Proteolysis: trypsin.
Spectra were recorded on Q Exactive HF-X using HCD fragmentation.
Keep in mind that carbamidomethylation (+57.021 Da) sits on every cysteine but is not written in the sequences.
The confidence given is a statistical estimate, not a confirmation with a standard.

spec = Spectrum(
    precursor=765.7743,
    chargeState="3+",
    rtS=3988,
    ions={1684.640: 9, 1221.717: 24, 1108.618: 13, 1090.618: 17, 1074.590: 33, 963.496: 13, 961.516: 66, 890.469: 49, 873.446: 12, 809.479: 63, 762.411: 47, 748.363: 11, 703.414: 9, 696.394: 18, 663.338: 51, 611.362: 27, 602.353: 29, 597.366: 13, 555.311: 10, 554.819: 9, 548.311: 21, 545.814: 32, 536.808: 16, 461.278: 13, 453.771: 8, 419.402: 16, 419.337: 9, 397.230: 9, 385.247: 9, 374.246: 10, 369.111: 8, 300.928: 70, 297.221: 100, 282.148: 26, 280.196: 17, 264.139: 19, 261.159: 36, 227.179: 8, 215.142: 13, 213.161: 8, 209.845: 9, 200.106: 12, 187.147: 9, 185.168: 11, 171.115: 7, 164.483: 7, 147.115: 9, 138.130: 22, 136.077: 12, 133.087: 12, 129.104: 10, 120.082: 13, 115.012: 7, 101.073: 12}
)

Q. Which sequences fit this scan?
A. GLHFLQIPTTLLAQVDSSIGGK (prob. 99%)

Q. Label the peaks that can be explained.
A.
  101.073 imm(Q)
  120.082 imm(F)
  129.104 y1-H2O
  147.115 y1
  171.115 b2
  187.147 int TL-CO
  200.106 int AQ
  215.142 int TL
  227.179 int LL
  261.159 y3
  374.246 y4
  453.771 b8++
  461.278 y5
  545.814 b10-H2O++
  548.311 y6
  554.819 b10++
  597.366 int PTTLLA
  602.353 b11-H2O++
  611.362 b11++
  663.338 y7
  696.394 b6
  703.414 b13++
  762.411 y8
  809.479 b7
  873.446 y9-NH3
  890.469 y9
  961.516 y10
  1074.590 y11
  1090.618 b10-H2O
  1108.618 b10
  1221.717 b11

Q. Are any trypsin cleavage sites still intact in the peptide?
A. No.

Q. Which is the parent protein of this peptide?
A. 3-dehydroquinate synthase (aroB, A0AAW9K1I0, Carnobacterium maltaromaticum), residues 121 to 142.

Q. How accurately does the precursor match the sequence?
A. Taking 765.7618 as the calculated m/z, the error equals +16.4 ppm.